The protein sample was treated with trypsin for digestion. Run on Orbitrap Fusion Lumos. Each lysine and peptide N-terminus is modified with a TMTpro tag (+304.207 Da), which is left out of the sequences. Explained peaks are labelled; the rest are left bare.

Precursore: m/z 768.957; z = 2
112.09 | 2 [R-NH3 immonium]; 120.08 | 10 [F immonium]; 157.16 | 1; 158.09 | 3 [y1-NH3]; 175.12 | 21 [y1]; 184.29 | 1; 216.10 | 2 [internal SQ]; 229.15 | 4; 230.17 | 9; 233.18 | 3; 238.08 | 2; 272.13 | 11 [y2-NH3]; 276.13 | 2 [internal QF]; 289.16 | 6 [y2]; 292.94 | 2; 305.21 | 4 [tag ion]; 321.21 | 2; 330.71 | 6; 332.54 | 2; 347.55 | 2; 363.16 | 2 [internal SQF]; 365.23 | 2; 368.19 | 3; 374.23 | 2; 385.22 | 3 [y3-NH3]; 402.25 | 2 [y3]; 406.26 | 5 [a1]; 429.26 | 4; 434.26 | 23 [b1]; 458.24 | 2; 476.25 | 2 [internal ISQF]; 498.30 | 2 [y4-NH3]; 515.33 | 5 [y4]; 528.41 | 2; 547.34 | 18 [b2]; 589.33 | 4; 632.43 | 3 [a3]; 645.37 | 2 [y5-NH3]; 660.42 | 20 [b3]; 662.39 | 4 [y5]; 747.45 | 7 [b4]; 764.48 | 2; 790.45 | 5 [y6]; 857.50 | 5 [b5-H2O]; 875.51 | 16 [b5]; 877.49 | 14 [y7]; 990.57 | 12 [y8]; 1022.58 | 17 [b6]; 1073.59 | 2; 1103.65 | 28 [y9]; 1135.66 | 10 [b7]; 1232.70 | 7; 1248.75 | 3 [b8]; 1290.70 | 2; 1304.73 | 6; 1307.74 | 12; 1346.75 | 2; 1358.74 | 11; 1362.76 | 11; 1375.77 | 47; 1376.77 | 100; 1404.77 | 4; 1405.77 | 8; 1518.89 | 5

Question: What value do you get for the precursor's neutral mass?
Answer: 1535.899 Da, where the mass equals 2 times (m/z − 1.00728).

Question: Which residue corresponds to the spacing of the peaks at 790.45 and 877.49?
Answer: That is a gap of 87.04, so it matches serine (S) (residue mass 87.03).

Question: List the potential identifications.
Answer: ELISQFLLNR (confident)

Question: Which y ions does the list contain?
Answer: y1, y2, y3, y4, y5, y6, y7, y8 and y9.